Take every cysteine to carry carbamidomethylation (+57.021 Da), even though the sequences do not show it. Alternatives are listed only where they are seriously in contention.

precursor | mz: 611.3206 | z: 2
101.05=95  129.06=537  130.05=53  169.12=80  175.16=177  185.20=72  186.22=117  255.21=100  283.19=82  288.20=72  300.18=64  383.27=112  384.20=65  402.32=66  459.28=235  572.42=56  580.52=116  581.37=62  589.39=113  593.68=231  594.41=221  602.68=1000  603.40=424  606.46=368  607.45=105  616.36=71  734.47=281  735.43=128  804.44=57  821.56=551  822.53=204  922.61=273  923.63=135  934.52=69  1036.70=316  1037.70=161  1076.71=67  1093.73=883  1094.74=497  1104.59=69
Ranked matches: {"KGNTSQFGNLR": "99%"}
Calculated mass: 1220.6262 Da
Protein match: DnaJ protein, putative (TGME49_258390, A0A125YTQ1)
Species: Toxoplasma gondii
Neutral mass: 1220.627 Da
Order taken from the database: none
Peak annotations:
y1 175.16
y2 288.20
y3 402.32
y4 459.28
y5 606.46
y6 734.47
y7 821.56
y8 922.61
y9 1036.70
y10 1093.73
b2 186.22
b3 300.18
b6 616.36
b9 934.52
y5-17 589.39
y7-17 804.44
y10-17 1076.71
b2-17 169.12
b3-17 283.19
b4-18 383.27
precursor-18(2+) 602.68
y5+i 607.45
y6+i 735.43
y7+i 822.53
y8+i 923.63
y9+i 1037.70
y10+i 1094.74

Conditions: The analysed material came from Toxoplasma gondii. The protease used was trypsin. MS/MS acquired on Orbitrap Eclipse. Low-resolution MS/MS; allow 0.5 m/z on fragment masses.